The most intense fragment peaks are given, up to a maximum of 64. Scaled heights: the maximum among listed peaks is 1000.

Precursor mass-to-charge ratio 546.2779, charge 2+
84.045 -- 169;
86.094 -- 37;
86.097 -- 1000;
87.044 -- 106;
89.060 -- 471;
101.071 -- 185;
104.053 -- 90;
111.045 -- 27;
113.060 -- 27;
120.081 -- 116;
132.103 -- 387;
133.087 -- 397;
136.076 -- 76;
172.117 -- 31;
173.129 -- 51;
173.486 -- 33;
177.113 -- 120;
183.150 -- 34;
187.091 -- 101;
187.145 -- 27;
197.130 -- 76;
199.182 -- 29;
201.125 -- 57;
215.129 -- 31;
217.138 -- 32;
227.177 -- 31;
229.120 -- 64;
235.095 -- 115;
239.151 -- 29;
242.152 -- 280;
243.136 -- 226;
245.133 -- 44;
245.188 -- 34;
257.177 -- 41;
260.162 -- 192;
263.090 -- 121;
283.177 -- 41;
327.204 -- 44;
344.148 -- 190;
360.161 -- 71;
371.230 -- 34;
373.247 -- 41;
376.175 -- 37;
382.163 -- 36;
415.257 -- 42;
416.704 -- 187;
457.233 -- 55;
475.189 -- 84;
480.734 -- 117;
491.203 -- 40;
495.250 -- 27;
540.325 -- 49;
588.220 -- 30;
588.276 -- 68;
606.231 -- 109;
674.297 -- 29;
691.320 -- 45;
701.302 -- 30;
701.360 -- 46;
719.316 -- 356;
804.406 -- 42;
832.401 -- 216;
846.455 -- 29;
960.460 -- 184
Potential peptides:
  MMLDDLLQL: near certain
Modified residues: none; Precursor mass error: +0.9 ppm; Backbone bonds with an ion: 7 of 8; Order not fixed by the main ion series: none
Matched peaks:
imm(Q-NH3)	84.05
imm(L/I)	86.10
imm(Q)	101.07
imm(M)	104.05
y1	132.10
int. LL-CO	199.18
int. LD-CO	201.13
int. ML-CO	217.14
int. LL	227.18
int. LD	229.12
a2	235.10
y2-H2O	242.15
y2-NH3	243.14
int. ML	245.13
y2	260.16
b2	263.09
int. LDD	344.15
int. MLD	360.16
y3	373.25
b3	376.18
int. LDDL	457.23
int. MLDD	475.19
b4	491.20
b5-H2O	588.22
b5	606.23
a6	691.32
b6-H2O	701.30
b6	719.32
a7	804.41
b7	832.40
b8	960.46

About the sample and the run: Taxonomy: Homo sapiens. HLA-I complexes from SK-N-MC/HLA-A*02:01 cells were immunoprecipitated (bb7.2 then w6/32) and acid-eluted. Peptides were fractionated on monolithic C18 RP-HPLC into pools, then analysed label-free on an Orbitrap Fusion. Sample conditions: run type: fraction series; strain: SK-N-MC expressing HLA-A*02:01; material: cells; health: Ewing sarcoma; treatment: interferon gamma; dose: 100 IU/mL; time: 24 h; extract: HLA class I peptides (bb7.2 immunoprecipitation); fraction: 8. The experiment did not involve protease digestion of the sample. Fragmentation by HCD; spectra measured on Orbitrap Fusion.